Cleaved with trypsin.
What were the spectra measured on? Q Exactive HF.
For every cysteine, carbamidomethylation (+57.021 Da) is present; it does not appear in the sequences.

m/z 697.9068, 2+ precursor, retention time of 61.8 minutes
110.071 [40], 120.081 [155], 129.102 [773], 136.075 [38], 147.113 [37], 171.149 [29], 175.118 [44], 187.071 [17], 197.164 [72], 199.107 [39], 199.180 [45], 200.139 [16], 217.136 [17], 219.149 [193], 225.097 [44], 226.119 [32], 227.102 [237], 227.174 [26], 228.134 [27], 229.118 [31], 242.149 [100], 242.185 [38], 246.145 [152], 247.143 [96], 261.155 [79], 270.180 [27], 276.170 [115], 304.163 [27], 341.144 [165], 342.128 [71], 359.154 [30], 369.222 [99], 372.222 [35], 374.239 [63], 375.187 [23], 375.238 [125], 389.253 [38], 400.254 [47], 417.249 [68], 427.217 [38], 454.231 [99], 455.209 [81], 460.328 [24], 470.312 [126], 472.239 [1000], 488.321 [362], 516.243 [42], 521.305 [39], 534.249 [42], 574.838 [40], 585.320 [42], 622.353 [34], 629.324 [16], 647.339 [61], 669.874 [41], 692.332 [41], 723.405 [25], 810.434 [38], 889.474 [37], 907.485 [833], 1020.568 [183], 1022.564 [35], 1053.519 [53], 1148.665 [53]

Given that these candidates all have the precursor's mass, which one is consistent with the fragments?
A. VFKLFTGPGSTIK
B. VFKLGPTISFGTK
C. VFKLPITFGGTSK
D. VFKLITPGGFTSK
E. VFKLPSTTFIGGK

Answer: E

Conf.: 0.99
Interpreted peaks: {"120.081": "imm(F)", "129.102": "y1-H2O", "147.113": "y1", "219.149": "a2", "228.134": "internal IGG", "247.143": "b2", "261.155": "y3", "374.239": "y4", "375.238": "b3", "389.253": "internal FKL", "460.328": "a4", "470.312": "b4-H2O", "488.321": "b4", "521.305": "y5", "574.838": "y11++", "622.353": "y6", "647.339": "internal PSTTFI", "723.405": "y7", "810.434": "y8", "889.474": "y9-H2O", "907.485": "y9", "1020.568": "y10", "1148.665": "y11"}